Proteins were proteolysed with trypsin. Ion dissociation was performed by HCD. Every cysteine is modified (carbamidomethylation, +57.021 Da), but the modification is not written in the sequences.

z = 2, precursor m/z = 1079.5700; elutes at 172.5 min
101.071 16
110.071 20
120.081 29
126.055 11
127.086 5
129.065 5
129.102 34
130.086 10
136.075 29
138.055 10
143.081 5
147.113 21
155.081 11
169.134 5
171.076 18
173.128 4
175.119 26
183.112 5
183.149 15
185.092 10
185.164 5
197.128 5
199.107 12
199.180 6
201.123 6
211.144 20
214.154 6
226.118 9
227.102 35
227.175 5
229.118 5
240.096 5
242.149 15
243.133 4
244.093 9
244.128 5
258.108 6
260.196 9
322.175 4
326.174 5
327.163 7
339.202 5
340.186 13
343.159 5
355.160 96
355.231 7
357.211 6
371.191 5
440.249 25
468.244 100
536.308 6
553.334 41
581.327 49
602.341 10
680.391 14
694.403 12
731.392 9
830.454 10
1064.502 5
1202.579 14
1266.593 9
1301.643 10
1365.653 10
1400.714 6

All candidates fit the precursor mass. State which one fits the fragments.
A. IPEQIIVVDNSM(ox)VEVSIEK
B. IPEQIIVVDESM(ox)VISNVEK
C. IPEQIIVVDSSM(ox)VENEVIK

Choice C, IPEQIIVVDSSM(ox)VENEVIK.

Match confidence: 99%
Ion assignments: immonium Q (101.07) | y1-H2O (129.10) | y1-NH3 (130.09) | y1 (147.11) | a2 (183.15) | b2 (211.14) | y2 (260.20) | b3-H2O (322.18) | b3 (340.19) | int(VEN) (343.16) | int(PEQ) (355.16) | int(QII) (355.23) | int(EQI) (371.19) | a4 (440.25) | b4 (468.24) | a5 (553.33) | b5 (581.33) | int(PEQIIV) (680.39) | y6 (731.39) | y7 (830.45) | y11-CH4SO (1202.58) | y11 (1266.59) | y12 (1365.65) | y13-CH4SO (1400.71)